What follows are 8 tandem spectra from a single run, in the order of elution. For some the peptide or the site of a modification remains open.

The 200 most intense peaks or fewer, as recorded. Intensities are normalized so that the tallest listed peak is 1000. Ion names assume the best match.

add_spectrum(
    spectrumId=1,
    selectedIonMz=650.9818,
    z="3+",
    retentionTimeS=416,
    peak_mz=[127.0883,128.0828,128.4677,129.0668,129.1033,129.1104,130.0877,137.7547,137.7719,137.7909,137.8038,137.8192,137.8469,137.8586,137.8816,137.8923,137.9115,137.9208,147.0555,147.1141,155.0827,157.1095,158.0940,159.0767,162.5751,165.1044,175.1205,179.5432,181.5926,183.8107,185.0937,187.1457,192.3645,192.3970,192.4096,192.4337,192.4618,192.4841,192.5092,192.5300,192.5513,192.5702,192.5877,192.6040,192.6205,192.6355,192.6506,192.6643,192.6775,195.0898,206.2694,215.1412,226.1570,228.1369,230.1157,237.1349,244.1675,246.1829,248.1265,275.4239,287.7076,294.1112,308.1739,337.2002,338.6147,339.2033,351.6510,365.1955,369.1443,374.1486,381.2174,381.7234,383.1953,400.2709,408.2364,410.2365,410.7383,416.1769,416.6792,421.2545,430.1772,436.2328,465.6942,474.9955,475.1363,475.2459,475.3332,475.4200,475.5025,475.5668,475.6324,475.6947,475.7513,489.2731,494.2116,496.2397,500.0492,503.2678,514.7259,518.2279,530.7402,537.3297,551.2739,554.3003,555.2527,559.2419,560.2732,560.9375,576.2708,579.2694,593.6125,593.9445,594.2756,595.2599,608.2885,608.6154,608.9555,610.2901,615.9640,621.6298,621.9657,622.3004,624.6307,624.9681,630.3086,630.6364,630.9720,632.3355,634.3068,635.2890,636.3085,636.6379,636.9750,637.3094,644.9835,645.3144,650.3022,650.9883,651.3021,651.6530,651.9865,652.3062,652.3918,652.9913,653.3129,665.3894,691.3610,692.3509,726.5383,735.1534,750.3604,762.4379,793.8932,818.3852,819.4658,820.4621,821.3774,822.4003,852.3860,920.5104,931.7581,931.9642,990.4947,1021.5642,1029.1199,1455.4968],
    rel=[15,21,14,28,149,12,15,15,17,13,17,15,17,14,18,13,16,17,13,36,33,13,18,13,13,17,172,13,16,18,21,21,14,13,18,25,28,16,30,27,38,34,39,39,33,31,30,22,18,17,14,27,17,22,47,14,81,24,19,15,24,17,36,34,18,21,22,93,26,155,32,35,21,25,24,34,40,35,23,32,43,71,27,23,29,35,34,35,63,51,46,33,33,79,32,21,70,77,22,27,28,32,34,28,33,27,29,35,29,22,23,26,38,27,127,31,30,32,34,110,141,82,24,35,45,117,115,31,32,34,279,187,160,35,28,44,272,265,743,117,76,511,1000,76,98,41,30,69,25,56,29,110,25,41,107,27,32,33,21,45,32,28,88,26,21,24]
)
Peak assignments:
m/z 147.1141: y1
m/z 244.1675: y2
m/z 400.2709: y3
m/z 537.3297: y4
m/z 665.3894: y6
m/z 762.4379: y7
m/z 381.7234: y7++
m/z 819.4658: y8
m/z 410.2365: y8++
m/z 920.5104: y9
m/z 1021.5642: y10
m/z 129.0668: b2
m/z 228.1369: b3
m/z 365.1955: b4
m/z 436.2328: b5
m/z 692.3509: b7
m/z 430.1772: b8++
m/z 465.6942: b9++
m/z 595.2599: b12++
m/z 129.1033: y1-H2O
m/z 130.0877: y1-NH3
m/z 226.1570: y2-H2O
m/z 337.2002: a4
m/z 408.2364: a5
m/z 644.9835: p-H2O+++
m/z 645.3144: p-NH3+++
m/z 308.1739: internal VHA
m/z 820.4621: y8 13C
Best match: AGVHAQQEATTGPGAHRPK, carrying a calcium ion in place of two protons (+37.947 Da) at an undetermined site - very likely

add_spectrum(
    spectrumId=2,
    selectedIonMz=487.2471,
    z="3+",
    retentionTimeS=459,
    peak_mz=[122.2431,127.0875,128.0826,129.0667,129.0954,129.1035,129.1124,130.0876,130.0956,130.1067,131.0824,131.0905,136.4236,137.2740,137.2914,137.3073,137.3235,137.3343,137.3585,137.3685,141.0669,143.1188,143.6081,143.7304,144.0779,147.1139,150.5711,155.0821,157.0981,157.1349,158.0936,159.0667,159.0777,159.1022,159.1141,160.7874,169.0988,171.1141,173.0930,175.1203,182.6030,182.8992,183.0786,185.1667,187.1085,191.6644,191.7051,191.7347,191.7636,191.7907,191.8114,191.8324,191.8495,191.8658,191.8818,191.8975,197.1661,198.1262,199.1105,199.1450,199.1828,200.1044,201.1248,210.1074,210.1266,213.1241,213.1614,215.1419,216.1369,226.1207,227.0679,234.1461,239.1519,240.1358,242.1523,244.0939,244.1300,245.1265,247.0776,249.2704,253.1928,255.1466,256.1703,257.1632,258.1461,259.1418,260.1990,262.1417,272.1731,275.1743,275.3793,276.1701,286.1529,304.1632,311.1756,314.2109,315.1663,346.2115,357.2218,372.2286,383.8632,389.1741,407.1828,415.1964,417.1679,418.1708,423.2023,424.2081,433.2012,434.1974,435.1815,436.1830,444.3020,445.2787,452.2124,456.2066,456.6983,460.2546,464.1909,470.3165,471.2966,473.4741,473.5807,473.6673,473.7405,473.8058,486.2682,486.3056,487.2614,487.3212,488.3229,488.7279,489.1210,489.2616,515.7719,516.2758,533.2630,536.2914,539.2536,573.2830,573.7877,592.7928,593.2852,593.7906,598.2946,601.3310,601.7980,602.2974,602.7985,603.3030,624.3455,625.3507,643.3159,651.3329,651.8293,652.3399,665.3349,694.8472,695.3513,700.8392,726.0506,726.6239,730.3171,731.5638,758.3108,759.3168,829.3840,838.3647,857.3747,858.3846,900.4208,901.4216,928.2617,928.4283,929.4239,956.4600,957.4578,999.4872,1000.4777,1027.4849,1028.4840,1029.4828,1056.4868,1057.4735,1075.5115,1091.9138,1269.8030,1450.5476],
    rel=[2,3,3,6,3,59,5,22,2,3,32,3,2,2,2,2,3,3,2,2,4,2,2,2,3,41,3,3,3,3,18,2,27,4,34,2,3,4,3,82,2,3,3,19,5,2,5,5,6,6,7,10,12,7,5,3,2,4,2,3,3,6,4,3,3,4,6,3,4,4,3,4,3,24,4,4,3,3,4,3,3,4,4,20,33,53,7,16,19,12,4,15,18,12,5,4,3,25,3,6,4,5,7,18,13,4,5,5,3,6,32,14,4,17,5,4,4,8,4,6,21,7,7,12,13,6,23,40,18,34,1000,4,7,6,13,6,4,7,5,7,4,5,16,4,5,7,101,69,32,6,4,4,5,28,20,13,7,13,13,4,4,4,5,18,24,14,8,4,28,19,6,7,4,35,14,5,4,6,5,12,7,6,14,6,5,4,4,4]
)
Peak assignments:
m/z 147.1139: y1
m/z 275.1743: y2
m/z 346.2115: y3
m/z 445.2787: y4
m/z 515.7719: y9++
m/z 573.2830: y10++
m/z 601.7980: y11++
m/z 651.3329: y12++
m/z 694.8472: y13++
m/z 159.0777: b2
m/z 258.1461: b3
m/z 315.1663: b4
m/z 593.2852: b12++
m/z 129.1035: y1-H2O
m/z 130.0876: y1-NH3
m/z 257.1632: y2-H2O
m/z 592.7928: y11-H2O++
m/z 141.0669: b2-H2O
m/z 240.1358: b3-H2O
m/z 131.0824: a2
m/z 226.1207: internal SVG-H2O
m/z 244.1300: internal SVG
m/z 516.2758: y9++ 13C
m/z 573.7877: y10++ 13C
m/z 593.7906: b12++ 13C
m/z 602.2974: y11++ 13C
m/z 602.7985: y11++ 13C2
m/z 603.3030: y11++ 13C3
m/z 651.8293: y12++ 13C
m/z 695.3513: y13++ 13C
Best match: ASVGN[+0.9840]REGNEVAQK - very likely; or ASVGNREGN[+0.9840]EVAQK - long shot

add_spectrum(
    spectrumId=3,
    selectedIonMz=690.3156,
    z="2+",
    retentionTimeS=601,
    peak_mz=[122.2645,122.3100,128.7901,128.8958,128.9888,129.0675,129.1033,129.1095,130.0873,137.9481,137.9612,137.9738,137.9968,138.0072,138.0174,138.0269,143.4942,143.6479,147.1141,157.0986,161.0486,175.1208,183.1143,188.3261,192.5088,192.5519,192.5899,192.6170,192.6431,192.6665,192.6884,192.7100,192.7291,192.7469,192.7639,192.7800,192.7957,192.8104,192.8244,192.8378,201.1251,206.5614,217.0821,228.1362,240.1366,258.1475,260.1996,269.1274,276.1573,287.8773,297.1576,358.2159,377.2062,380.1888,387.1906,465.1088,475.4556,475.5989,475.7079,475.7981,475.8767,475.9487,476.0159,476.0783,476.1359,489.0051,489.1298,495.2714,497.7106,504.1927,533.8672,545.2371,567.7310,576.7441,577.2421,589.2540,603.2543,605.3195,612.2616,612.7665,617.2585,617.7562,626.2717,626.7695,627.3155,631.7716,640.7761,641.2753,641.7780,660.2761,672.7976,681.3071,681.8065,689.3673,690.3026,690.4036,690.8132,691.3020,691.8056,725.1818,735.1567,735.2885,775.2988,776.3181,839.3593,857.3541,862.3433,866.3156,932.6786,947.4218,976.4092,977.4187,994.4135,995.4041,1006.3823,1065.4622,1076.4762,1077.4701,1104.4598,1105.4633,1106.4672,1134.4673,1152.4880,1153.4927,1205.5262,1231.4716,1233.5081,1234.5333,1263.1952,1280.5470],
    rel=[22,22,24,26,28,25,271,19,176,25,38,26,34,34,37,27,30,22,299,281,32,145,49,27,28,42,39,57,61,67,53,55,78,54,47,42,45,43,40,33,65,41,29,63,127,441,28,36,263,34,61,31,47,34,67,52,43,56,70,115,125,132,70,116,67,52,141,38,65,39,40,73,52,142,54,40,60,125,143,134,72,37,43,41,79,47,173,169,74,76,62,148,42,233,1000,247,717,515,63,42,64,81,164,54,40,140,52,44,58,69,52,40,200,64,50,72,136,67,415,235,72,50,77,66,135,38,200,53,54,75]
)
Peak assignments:
m/z 147.1141: y1
m/z 276.1573: y2
m/z 605.3195: y5
m/z 857.3541: y7
m/z 994.4135: y8
m/z 497.7106: y8++
m/z 1065.4622: y9
m/z 1152.4880: y10
m/z 576.7441: y10++
m/z 612.2616: y11++
m/z 1280.5470: y12
m/z 640.7761: y12++
m/z 157.0986: b2
m/z 228.1362: b3
m/z 660.2761: b7
m/z 775.2988: b8
m/z 862.3433: b9
m/z 1104.4598: b11
m/z 1233.5081: b12
m/z 617.2585: b12++
m/z 130.0873: y1-NH3
m/z 258.1475: y2-H2O
m/z 387.1906: y3-H2O
m/z 976.4092: y8-H2O
m/z 1134.4673: y10-H2O
m/z 1205.5262: y11-H2O
m/z 603.2543: y11-H2O++
m/z 631.7716: y12-H2O++
m/z 297.1576: b4-H2O
m/z 129.1033: a2
m/z 1076.4762: a11
m/z 681.3071: p-H2O++
m/z 129.0675: internal GA
m/z 183.1143: internal SL-H2O
m/z 201.1251: internal SL
m/z 577.2421: y10++ 13C
m/z 612.7665: y11++ 13C
m/z 617.7562: b12++ 13C
m/z 641.2753: y12++ 13C
m/z 641.7780: y12++ 13C2
m/z 681.8065: p-H2O++ 13C
m/z 977.4187: y8-H2O 13C
m/z 1077.4701: a11 13C
m/z 1105.4633: b11 13C
m/z 1106.4672: b11 13C2
m/z 1153.4927: y10 13C
Best match: VGASAHDDSLEEK with a sodium ion in place of a proton (+21.982 Da) (unlocalised) - very likely

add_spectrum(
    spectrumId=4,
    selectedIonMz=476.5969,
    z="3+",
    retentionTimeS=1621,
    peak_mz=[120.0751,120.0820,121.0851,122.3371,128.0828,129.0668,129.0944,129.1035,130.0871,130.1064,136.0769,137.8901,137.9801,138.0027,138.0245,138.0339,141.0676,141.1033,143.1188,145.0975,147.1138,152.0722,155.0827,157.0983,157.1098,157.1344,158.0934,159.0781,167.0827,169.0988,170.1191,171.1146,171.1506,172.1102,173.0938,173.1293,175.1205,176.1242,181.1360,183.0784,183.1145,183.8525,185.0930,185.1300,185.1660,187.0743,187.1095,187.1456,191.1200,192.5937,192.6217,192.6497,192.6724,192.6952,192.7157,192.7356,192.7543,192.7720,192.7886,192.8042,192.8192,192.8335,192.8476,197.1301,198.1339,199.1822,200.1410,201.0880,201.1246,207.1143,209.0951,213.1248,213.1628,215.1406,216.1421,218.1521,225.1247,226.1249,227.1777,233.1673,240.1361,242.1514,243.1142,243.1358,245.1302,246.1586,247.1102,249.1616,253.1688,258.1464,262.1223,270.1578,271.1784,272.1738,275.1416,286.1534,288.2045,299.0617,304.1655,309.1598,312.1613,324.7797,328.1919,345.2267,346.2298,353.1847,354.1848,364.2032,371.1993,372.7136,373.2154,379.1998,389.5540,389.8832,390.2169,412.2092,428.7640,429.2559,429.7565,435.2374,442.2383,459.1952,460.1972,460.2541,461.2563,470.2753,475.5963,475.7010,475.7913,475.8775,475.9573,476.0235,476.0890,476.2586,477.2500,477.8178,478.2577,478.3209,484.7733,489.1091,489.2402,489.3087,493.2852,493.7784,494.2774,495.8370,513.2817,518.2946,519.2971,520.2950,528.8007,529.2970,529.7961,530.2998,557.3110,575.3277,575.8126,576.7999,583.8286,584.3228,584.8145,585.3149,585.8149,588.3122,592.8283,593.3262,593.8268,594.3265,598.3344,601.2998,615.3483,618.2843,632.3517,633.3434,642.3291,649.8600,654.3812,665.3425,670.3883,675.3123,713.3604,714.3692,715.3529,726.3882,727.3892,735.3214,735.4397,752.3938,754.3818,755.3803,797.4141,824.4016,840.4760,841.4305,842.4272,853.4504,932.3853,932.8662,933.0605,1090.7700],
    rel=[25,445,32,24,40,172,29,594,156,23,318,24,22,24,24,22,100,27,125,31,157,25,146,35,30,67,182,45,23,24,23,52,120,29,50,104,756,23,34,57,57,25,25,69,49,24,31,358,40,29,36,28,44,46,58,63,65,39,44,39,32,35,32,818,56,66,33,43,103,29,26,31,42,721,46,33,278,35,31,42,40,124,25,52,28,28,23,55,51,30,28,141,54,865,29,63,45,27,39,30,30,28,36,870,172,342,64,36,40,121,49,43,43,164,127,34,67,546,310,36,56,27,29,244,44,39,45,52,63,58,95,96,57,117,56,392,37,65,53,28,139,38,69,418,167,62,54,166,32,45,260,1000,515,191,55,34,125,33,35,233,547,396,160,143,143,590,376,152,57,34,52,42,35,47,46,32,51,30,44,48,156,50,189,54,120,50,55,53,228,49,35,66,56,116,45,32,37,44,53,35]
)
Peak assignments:
m/z 175.1205: y1
m/z 288.2045: y2
m/z 345.2267: y3
m/z 460.2541: y4
m/z 588.3122: y5
m/z 372.7136: y6++
m/z 429.2559: y7++
m/z 493.7784: y8++
m/z 529.2970: y9++
m/z 593.3262: y10++
m/z 649.8600: y11++
m/z 243.1358: b2
m/z 371.1993: b3
m/z 442.2383: b4
m/z 157.1098: y1-H2O
m/z 158.0934: y1-NH3
m/z 271.1784: y2-NH3
m/z 727.3892: y6-NH3
m/z 364.2032: y6-NH3++
m/z 840.4760: y7-NH3
m/z 484.7733: y8-H2O++
m/z 520.2950: y9-H2O++
m/z 584.3228: y10-H2O++
m/z 584.8145: y10-NH3++
m/z 225.1247: b2-H2O
m/z 353.1847: b3-H2O
m/z 215.1406: a2
m/z 143.1188: internal GL-CO
m/z 171.1146: internal GL
m/z 173.0938: internal AE-CO
m/z 183.0784: internal AE-H2O
m/z 201.0880: internal AE
m/z 242.1514: internal LQ
m/z 470.2753: internal AELR
m/z 513.2817: internal LRQN[+0.9840]
m/z 176.1242: y1 13C
m/z 216.1421: a2 13C
m/z 346.2298: y3 13C
m/z 354.1848: b3-H2O 13C
m/z 373.2154: y6++ 13C
m/z 429.7565: y7++ 13C
m/z 461.2563: y4 13C
m/z 494.2774: y8++ 13C
m/z 529.7961: y9++ 13C
m/z 530.2998: y9++ 13C2
m/z 585.3149: y10-NH3++ 13C
m/z 585.8149: y10-NH3++ 13C2
m/z 593.8268: y10++ 13C
m/z 594.3265: y10++ 13C2
Best match: ELQAELRQN[+0.9840]GLR - near certain

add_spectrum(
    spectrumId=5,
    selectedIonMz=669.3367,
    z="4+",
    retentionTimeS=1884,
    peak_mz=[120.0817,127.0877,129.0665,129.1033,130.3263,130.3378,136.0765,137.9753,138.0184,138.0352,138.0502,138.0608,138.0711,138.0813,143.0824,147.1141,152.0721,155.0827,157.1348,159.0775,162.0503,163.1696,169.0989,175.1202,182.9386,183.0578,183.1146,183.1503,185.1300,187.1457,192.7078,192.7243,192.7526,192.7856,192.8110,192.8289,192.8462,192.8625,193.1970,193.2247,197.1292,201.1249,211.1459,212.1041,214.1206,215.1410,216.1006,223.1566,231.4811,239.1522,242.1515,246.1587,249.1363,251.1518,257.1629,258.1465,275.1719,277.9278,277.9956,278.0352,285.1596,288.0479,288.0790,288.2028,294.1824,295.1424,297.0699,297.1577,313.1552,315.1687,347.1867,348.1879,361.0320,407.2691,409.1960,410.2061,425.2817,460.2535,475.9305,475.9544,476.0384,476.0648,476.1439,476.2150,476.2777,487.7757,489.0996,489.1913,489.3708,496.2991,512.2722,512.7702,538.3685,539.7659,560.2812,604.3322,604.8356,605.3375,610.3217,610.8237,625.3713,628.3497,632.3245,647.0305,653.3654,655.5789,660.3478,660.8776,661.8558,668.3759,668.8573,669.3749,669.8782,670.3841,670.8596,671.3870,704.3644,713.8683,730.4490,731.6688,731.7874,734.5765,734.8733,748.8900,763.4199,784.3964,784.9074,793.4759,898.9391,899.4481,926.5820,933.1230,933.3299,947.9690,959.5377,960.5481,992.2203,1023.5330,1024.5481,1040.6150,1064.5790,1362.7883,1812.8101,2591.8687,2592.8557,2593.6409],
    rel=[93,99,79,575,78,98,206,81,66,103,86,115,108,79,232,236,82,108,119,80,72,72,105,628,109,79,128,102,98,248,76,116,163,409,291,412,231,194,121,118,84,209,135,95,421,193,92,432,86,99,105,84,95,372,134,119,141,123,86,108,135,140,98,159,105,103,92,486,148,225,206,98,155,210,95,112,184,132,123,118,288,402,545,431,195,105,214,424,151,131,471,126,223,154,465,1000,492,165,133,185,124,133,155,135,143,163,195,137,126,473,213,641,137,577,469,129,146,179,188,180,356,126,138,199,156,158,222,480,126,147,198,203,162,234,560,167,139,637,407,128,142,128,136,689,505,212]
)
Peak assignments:
m/z 175.1202: y1
m/z 246.1587: y2
m/z 496.2991: y10++
m/z 604.3322: y12++
m/z 748.8900: y14++
m/z 784.3964: y15++
m/z 898.9391: y18++
m/z 143.0824: b2
m/z 214.1206: b3
m/z 285.1596: b4
m/z 487.7757: y10-NH3++
m/z 704.3644: y13-H2O++
m/z 257.1629: a4
m/z 604.8356: y12++ 13C
m/z 605.3375: y12++ 13C2
m/z 899.4481: y18++ 13C
Best match: AAAAPGASPSPGGDAAW[+31.9898]SEAGPGPRPLAR - toss-up

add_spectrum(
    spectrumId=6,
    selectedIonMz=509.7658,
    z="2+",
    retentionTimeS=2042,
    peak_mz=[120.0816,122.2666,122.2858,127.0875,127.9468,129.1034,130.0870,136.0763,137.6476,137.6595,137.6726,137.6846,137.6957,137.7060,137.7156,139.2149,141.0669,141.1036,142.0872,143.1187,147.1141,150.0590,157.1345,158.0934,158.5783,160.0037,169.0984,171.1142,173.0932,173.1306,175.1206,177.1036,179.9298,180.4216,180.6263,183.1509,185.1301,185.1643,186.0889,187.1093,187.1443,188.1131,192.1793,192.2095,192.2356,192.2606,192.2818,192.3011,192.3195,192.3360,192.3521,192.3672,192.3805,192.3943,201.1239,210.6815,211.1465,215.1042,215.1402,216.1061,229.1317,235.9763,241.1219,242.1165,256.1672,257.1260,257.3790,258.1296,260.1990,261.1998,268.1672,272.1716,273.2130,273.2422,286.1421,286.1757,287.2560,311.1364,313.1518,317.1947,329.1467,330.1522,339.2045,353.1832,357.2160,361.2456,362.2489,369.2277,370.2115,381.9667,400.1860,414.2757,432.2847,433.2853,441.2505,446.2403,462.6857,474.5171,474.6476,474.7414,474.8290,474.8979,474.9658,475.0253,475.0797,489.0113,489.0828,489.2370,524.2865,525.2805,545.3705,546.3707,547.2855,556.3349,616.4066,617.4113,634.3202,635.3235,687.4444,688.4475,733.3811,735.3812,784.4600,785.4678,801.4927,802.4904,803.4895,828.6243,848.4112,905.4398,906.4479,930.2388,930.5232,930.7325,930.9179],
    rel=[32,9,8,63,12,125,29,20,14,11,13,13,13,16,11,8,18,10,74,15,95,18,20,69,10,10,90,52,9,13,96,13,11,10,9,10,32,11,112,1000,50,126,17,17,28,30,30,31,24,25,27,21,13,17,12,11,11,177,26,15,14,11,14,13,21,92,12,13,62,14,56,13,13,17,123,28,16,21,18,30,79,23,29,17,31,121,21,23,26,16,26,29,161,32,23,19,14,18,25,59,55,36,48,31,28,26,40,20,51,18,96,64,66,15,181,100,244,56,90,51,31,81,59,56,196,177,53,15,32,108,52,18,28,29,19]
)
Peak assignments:
m/z 175.1206: y1
m/z 317.1947: y3
m/z 446.2403: y4
m/z 547.2855: y5
m/z 634.3202: y6
m/z 733.3811: y7
m/z 848.4112: y8
m/z 905.4398: y9
m/z 171.1142: b2
m/z 286.1421: b3
m/z 158.0934: y1-NH3
m/z 229.1317: y2-NH3
m/z 143.1187: a2
m/z 635.3235: y6 13C
m/z 906.4479: y9 13C
Best match: LGDVSTEAAR - near certain

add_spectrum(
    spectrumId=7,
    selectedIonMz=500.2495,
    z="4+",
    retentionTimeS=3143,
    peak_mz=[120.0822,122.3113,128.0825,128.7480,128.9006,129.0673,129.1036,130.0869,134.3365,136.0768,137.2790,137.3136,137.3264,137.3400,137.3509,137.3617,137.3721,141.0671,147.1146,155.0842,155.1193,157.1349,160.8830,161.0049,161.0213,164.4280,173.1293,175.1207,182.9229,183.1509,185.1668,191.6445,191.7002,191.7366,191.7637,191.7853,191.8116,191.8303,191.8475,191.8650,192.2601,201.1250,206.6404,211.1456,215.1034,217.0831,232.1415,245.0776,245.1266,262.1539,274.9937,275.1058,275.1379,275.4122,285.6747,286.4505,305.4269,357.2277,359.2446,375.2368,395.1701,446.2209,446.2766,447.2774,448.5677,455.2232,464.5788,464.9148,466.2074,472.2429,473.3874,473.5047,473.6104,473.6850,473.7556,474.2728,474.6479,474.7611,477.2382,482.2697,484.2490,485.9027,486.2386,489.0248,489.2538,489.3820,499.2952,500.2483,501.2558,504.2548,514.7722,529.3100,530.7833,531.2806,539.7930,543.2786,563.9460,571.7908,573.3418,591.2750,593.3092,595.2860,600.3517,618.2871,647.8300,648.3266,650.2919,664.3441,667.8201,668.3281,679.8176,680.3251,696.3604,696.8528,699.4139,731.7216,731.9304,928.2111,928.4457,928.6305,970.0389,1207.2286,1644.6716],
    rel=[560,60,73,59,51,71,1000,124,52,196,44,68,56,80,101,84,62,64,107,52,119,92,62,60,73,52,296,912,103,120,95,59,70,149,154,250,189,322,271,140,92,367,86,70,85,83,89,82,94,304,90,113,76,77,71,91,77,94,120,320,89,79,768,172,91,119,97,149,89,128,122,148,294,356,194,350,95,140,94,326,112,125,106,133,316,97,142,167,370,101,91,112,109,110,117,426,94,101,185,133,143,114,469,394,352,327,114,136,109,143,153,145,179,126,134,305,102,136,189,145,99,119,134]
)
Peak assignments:
m/z 175.1207: y1
m/z 262.1539: y2
m/z 375.2368: y3
m/z 446.2766: y4
m/z 593.3092: y5
m/z 664.3441: y6
m/z 571.7908: y10++
m/z 679.8176: y12++
m/z 472.2429: b4
m/z 543.2786: b5
m/z 618.2871: b11++
m/z 667.8201: b12++
m/z 245.1266: y2-NH3
m/z 357.2277: y3-H2O
m/z 529.3100: y5-CH4SO
m/z 600.3517: y6-CH4SO
m/z 211.1456: b2-NH3
m/z 455.2232: b4-NH3
m/z 484.2490: p-CH4SO++++
m/z 500.2483: p++++
m/z 447.2774: y4 13C
m/z 668.3281: b12++ 13C
m/z 680.3251: y12++ 13C
Best match: KVDEAPSEDLLVAM[+15.9949]ALSR + a calcium ion in place of two protons (+37.947 Da) (site open) - very likely

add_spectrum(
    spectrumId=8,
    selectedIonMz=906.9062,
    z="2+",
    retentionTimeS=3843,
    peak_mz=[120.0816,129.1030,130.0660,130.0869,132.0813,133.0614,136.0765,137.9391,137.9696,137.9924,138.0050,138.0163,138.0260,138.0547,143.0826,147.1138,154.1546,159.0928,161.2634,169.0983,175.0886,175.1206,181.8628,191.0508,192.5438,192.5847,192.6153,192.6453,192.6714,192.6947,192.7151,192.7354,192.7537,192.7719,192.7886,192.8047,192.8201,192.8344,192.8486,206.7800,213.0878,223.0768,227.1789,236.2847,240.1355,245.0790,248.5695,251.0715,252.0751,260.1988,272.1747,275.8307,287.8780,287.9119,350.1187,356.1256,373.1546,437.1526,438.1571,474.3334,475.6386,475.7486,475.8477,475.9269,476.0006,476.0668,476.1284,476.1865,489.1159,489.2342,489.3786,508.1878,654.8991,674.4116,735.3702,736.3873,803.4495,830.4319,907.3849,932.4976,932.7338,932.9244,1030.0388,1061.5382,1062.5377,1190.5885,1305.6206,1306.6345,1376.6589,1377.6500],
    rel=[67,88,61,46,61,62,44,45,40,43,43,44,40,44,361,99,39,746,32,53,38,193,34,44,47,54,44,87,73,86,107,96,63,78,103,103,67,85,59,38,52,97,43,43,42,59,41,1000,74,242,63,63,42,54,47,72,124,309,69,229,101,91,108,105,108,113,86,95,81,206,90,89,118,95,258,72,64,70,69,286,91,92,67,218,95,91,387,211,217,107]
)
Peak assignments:
m/z 147.1138: y1
m/z 260.1988: y2
m/z 474.3334: y4
m/z 674.4116: y6
m/z 803.4495: y7
m/z 932.4976: y8
m/z 1061.5382: y9
m/z 1190.5885: y10
m/z 1305.6206: y11
m/z 1376.6589: y12
m/z 251.0715: b2
m/z 437.1526: b3
m/z 508.1878: b4
m/z 129.1030: y1-H2O
m/z 130.0869: y1-NH3
m/z 223.0768: a2
m/z 227.1789: internal LL
m/z 245.0790: internal DE
m/z 350.1187: internal M[+31.9898]W
m/z 373.1546: internal WAD
m/z 159.0928: imm(W)
m/z 252.0751: b2 13C
m/z 438.1571: b3 13C
m/z 1062.5377: y9 13C
m/z 1306.6345: y11 13C
Best match: SM[+31.9898]WADEEEEAETLLK - very likely

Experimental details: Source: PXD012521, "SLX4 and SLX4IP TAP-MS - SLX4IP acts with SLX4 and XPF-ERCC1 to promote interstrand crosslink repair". Sample species: Homo sapiens. Streptavidin then S-protein bead tandem affinity purification from HEK293T lysates; SDS-PAGE, in-gel trypsin digestion; nanoLC (Reprosil C18, 75-min gradient) on Q Exactive Plus, data-dependent MS/MS. Experimental condition: strain: HEK293T; material: cells; treatment: mitomycin C; dose: 100 ng/ml; time: 24 h; extract: tandem affinity purification (streptavidin and S-protein beads). Proteolysis: trypsin. Fragmentation used: HCD.